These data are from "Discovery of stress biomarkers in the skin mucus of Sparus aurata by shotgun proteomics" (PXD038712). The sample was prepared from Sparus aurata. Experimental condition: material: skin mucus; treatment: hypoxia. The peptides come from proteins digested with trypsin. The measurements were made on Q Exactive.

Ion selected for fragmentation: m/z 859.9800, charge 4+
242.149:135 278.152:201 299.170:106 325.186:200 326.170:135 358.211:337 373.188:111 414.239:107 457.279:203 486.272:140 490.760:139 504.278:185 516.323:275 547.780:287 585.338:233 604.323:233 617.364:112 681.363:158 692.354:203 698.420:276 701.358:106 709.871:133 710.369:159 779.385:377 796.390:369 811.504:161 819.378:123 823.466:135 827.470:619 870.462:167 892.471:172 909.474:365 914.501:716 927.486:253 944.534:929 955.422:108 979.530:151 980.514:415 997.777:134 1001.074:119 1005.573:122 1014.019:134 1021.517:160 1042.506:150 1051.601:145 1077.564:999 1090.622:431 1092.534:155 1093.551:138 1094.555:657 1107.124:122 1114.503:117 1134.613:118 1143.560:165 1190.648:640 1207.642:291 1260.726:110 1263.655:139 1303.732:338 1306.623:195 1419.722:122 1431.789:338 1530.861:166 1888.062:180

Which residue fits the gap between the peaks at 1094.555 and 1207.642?
The gap comes to 113.087. The residue that fits is leucine or isoleucine (L/I), residue mass 113.084.

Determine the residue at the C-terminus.
Arginine, i.e. R.

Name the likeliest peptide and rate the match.
DPINRAEIANLQTIPLFVQLLYSPVDNVKR (99%)

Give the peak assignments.
int. LQ = 242.149, int. IAN = 299.170, int. PIN = 325.186, b3 = 326.170, int. PLF = 358.211, y7 2+ = 414.239, int. PLFV = 457.279, b9 2+ = 490.760, y4 = 516.323, b10 2+ = 547.780, int. PLFVQ = 585.338, b11 2+ = 604.323, int. PINRAE = 681.363, int. PLFVQL = 698.420, b13-H2O 2+ = 709.871, b13-H2O 2+ 13C = 710.369, b7 = 796.390, y7 = 827.470, b8 = 909.474, y8 = 914.501, y16 2+ = 944.534, b9 = 980.514, y17 2+ = 1001.074, y18 2+ = 1051.601, y9 = 1077.564, b10 = 1094.555, y19-NH3 2+ = 1107.124, y10 = 1190.648, b11 = 1207.642, y11 = 1303.732, b13-NH3 = 1419.722, y12 = 1431.789, y13 = 1530.861, y16 = 1888.062

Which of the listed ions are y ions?
y4, y7, y8, y9, y10, y11, y12, y13, y16, y17 and y18.